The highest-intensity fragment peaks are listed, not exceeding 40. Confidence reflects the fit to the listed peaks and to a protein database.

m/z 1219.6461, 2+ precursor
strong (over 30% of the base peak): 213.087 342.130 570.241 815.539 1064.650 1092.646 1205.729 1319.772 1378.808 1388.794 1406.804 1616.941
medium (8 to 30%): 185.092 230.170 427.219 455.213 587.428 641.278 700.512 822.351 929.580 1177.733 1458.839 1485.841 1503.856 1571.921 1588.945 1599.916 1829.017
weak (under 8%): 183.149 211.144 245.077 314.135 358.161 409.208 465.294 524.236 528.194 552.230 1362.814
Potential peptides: {"[TMT6plex]-K[TMT6plex]LDNYLNSPLPDEIDAY": 0.99}
Molecular formula: C105[13C]8H174N22[15N]2O35 | Calculated mass: 2437.2783 Da | Error: -0.2 ppm | Intensity explained: 91% | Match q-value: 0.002 | Precursor neutral mass: 2437.278 Da | Cleavage: one end was not made by the enzyme | Residues the ladder does not order: P11-D12, E13-Y17
Assigned peaks:
internal-PL-CO	183.149
internal-SP	185.092
internal-PL	211.144
internal-PD	213.087
cleaved tag	230.170
internal-DE	245.077
internal-PDE	342.130
internal-DEI	358.161
internal-LPDE	455.213
internal-PDEID	570.241
b1	587.428
internal-PDEIDA	641.278
b2	700.512
b3	815.539
y7	822.351
b4	929.580
a5	1064.650
b5	1092.646
a6	1177.733
b6	1205.729
b7	1319.772
a8	1378.808
b8-H2O	1388.794
b8	1406.804
b9-H2O	1485.841
b9	1503.856
a10	1588.945
b10-NH3	1599.916
b10	1616.941
b12	1829.017

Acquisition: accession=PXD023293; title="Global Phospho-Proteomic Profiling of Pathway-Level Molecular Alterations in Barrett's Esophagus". The sample was obtained from Homo sapiens. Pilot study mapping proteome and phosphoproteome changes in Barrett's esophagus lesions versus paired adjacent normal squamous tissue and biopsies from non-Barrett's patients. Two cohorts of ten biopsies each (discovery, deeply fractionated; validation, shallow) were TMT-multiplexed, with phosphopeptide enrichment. Sample conditions: material: esophageal biopsy; multiplexed: Barrett's esophagus, paired adjacent normal and non-Barrett's control biopsies. Enzyme: trypsin. Instrument = Q Exactive HF-X. Note that fragments of known charge are reported as if singly charged.